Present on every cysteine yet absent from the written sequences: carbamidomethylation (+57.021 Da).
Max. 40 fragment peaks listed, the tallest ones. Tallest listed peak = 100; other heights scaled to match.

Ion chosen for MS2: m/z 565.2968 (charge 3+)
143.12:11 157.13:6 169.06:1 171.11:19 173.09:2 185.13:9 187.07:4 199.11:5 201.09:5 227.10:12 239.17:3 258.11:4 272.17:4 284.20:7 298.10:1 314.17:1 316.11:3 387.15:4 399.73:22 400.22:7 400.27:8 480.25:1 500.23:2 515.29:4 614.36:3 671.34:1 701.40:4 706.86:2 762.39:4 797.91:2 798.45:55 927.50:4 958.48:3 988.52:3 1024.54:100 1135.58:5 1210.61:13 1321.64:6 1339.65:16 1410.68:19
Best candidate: VALAEGEPEPSVDKPR
Estimated confidence: almost certain
Molecular formula: C73H120N20O26
Precursor error: +0.2 ppm
Share of listed intensity explained: 94%
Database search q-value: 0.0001
Source protein: Charged multivesicular body protein 7 isoform X1 (LOC113492259, A0A7E5VB27)
Residues: 454-469
Neutral mass: 1692.869 Da
Residues whose order the peaks leave open: G6-E7, P15-R16
Matched peaks: a2 (143.12), internal AL-28 (157.13), internal EG-18 (169.06), b2 (171.11), internal AE-28 (173.09), internal AL (185.13), internal EG (187.07), internal EP-28 (199.11), internal AE (201.09), internal EP (227.10), internal AEG (258.11), y2 (272.17), b3 (284.20), internal EGE-18 (298.10), internal LAE (314.17), internal EGE (316.11), internal AEGE (387.15), y7^2 (399.73), y3 (400.27), y4 (515.29), y5 (614.36), y6 (701.40), y14^2 (762.39), y15^2 (797.91), y7 (798.45), y8 (927.50), y9 (1024.54), y10-18 (1135.58), y11 (1210.61), y12-18 (1321.64), y12 (1339.65), y13 (1410.68)

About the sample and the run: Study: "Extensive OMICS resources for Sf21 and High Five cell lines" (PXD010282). Organisms in this study: Spodoptera frugiperda and Trichoplusia ni. Experimental condition: strain: High Five; material: cells; extract: tryptic peptides, high pH reversed-phase prefractionated; method: MaxQuant Andromeda peak list, HCD FTMS. Peptides were produced with trypsin as the protease. Fragments with a clear isotope pattern were recalculated as singly charged ions.